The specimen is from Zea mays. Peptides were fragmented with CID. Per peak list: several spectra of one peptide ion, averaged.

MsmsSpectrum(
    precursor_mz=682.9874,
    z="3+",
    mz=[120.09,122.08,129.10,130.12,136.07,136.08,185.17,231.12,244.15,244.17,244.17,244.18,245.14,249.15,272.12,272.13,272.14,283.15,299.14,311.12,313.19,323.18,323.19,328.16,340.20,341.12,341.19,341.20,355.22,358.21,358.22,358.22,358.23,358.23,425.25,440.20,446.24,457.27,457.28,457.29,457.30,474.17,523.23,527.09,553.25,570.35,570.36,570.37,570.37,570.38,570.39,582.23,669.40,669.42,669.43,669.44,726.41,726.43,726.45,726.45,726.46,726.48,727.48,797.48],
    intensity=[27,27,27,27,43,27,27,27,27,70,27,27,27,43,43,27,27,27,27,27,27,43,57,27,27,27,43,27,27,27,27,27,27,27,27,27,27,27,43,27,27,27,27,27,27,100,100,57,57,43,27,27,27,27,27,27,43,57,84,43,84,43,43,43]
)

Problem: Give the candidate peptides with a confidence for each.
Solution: DGVYM[Oxidation]YFEDNAGVIVNPK
Estimated confidence: very high, 99%

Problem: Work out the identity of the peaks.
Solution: 129.10 (y(1)-H2O), 136.07 (imm(Y)), 244.17 (y(2)), 272.12 (b(3)), 340.20 (y(3)-H2O), 355.22 (y(7)-NH3++), 358.21 (y(3)), 457.28 (y(4)), 474.17 (int YM[Oxidation]Y), 570.36 (y(5)), 582.23 (b(5)), 669.43 (y(6)), 726.45 (y(7)), 797.48 (y(8))